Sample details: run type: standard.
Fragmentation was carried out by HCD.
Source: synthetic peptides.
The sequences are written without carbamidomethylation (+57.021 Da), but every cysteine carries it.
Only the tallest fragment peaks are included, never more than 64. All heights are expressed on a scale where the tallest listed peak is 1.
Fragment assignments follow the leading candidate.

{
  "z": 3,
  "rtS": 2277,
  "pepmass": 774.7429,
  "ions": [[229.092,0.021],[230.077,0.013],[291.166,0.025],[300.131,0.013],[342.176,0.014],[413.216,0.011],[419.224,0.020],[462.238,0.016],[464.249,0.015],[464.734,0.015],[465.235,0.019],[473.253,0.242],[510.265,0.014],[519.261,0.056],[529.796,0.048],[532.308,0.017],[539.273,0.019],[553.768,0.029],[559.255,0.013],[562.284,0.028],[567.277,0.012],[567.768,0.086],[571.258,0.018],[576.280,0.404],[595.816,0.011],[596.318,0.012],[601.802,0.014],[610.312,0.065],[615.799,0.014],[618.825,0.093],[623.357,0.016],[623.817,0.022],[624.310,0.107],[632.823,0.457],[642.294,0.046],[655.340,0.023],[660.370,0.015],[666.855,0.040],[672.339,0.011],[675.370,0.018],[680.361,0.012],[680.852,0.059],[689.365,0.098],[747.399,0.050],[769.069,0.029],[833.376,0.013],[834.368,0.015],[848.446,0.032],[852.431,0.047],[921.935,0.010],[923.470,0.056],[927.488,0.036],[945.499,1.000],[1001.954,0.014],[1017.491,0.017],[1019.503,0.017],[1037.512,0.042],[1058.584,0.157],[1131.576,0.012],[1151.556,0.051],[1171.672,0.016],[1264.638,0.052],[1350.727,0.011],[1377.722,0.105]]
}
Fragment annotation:
* 291.166 = y3 +SGK
* 419.224 = y4 +Q
* 532.308 = y5 +L
* 660.370 = y6 +Q
* 747.399 = y7 +S
* 848.446 = y8 +T
* 945.499 = y9 +P
* 473.253 = y9++
* 1058.584 = y10 +L
* 529.796 = y10++
* 1171.672 = y11 +L
* 230.077 = b2 +ND
* 571.258 = b5 +GQR
* 642.294 = b6 +A
* 852.431 = b8 +PL
* 923.470 = b9 +A
* 462.238 = b9++
* 1037.512 = b10 +N
* 519.261 = b10++
* 1151.556 = b11 +N
* 576.280 = b11++
* 1264.638 = b12 +L
* 632.823 = b12++
* 1377.722 = b13 +L
* 689.365 = b13++
* 927.488 = y9-H2O
* 464.249 = y9-H2O++
* 1019.503 = b10-H2O
* 567.277 = b11-H2O++
* 567.768 = b11-NH3++
* 623.817 = b12-H2O++
* 624.310 = b12-NH3++
* 680.361 = b13-H2O++
* 680.852 = b13-NH3++
* 769.069 = p-NH3+++
* 229.092 = int. NN
* 300.131 = int. ANN
* 342.176 = int. NNL
* 413.216 = int. LANN
* 510.265 = int. PLANN
* 655.340 = int. PTSQLQ
Candidate: NDGQRAPLANNLLPTSQLQSGK (confident)
Formula: C97H164N32O34; Calculated mass: 2321.2088 Da; Explained intensity: 88%; Measured neutral mass: 2321.207 Da